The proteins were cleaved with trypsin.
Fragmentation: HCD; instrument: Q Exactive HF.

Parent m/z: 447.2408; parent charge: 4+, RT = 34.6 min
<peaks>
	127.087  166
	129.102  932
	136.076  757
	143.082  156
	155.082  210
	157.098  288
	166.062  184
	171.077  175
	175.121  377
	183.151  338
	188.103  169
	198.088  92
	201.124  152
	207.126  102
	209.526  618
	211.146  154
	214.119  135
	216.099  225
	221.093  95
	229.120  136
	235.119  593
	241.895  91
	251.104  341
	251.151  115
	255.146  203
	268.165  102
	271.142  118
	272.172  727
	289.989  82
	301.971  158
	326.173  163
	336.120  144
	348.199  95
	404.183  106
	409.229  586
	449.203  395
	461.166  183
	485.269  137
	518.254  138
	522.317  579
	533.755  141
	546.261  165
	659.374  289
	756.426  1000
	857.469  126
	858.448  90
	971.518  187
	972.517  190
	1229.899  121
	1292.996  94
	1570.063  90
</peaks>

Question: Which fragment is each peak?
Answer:
mz,ion
127.087,internal GP-CO
129.102,internal GV-CO
136.076,immonium Y
155.082,internal GP
157.098,internal GV
175.121,y1
183.151,internal PL-CO
188.103,internal NT-CO
198.088,internal NT-H2O
201.124,a2
207.126,internal PH-CO
211.146,internal PL
214.119,internal VN
216.099,internal NT
221.093,internal YG
229.120,b2
235.119,internal PH
251.151,internal HI
255.146,y2-NH3
268.165,internal GPL
271.142,internal GVN
272.172,y2
336.120,internal DYG
409.229,y3
449.203,b4
522.317,y4
546.261,b5
659.374,y5
756.426,y6
857.469,y7
971.518,y8
972.517,y8 iso1

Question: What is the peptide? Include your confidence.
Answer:
1) IDYGPLGVNTPHIHPR, probability 99%

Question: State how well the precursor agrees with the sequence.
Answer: By calculation the m/z is 447.2403, which means an error of +1.1 ppm.

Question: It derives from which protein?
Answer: Germin-like protein (LOC123408460, A0A8I6YKJ4, Hordeum vulgare), residues 110 to 125 (shared; other genes: 6).